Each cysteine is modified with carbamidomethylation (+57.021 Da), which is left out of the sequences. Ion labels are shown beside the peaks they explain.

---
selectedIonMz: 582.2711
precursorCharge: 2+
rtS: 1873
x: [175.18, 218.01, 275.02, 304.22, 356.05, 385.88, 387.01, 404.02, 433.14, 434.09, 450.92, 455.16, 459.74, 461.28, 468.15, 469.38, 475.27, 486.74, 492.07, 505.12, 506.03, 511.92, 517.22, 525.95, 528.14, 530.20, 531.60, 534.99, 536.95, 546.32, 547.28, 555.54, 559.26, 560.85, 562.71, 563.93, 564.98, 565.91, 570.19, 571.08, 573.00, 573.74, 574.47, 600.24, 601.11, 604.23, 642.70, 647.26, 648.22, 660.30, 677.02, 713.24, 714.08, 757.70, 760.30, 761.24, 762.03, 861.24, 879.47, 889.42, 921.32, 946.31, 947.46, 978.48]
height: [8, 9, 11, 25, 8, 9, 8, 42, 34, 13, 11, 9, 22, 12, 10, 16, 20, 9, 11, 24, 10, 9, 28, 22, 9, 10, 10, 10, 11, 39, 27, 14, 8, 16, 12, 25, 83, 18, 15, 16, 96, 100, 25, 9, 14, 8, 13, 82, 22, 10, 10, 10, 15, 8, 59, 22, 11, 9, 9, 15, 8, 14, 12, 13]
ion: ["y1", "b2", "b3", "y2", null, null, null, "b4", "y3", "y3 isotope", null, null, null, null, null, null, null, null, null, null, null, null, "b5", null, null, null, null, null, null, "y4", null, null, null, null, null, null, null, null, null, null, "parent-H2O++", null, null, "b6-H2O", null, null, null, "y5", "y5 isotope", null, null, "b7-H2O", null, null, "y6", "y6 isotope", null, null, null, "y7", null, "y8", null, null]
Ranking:
1. CGGELTLEER (0.99)
Mods: only the fixed ones | Calculated mass: 1162.5288 Da | Intensity explained: 41% | Order not shown by the fragments: C1-G2

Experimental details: Digest: trypsin. Precursor fragmentation: CID. Expect fragment mass errors of up to 0.5 m/z.